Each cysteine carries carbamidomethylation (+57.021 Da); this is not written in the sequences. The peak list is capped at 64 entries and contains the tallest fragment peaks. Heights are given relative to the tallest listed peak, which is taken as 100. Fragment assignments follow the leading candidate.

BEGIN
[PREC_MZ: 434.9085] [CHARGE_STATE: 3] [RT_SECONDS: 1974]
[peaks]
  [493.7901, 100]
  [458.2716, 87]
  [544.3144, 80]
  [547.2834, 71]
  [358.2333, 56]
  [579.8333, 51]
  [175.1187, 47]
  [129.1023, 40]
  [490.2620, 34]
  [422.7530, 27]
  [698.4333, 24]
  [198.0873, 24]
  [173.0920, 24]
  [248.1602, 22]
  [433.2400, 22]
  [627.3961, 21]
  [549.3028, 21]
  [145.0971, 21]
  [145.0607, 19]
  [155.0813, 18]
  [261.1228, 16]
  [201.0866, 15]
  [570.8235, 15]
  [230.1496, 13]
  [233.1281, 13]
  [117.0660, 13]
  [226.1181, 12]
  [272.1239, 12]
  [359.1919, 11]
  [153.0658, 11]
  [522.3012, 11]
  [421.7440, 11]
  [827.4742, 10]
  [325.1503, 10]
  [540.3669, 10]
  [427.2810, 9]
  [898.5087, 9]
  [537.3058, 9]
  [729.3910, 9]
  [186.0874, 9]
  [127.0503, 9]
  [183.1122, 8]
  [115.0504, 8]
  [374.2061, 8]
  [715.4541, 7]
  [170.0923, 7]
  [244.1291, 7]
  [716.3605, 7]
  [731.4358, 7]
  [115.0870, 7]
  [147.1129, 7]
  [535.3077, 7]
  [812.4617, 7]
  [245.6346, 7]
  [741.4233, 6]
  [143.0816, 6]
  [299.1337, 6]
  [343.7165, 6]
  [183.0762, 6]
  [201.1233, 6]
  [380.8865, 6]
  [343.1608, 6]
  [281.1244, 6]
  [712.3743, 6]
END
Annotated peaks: {"175.12": "y1", "715.45": "y6", "358.23": "y6(2+)", "422.75": "y7(2+)", "458.27": "y8(2+)", "493.79": "y9(2+)", "544.31": "y10(2+)", "579.83": "y11(2+)", "145.06": "b2", "427.28": "y3-17", "627.40": "y5-17", "698.43": "y6-17", "827.47": "y7-17", "898.51": "y8-17", "535.31": "y10-18(2+)", "570.82": "y11-18(2+)", "127.05": "b2-18", "198.09": "b3-18", "299.13": "b4-18", "117.07": "a2", "115.09": "int AA-28", "143.08": "int AA", "145.10": "int AT-28", "155.08": "int AT-18", "173.09": "int AT", "183.08": "int AE-18", "183.11": "int SL-18", "201.09": "int AE", "201.12": "int SL", "226.12": "int ATA-18", "244.13": "int ATA", "272.12": "int AAE", "343.16": "int AAEA"}
What it could be:
1) GSATAAEASLLRR | high, 99%
Mass error: -1.1 ppm
Matched intensity: 64%
Bond coverage: 7 of 12
Protein: Lck-interacting transmembrane adapter 1 (LIME1, Q9H400)
Taxon: Homo sapiens

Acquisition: organism=Homo sapiens. Peptides were fragmented with HCD.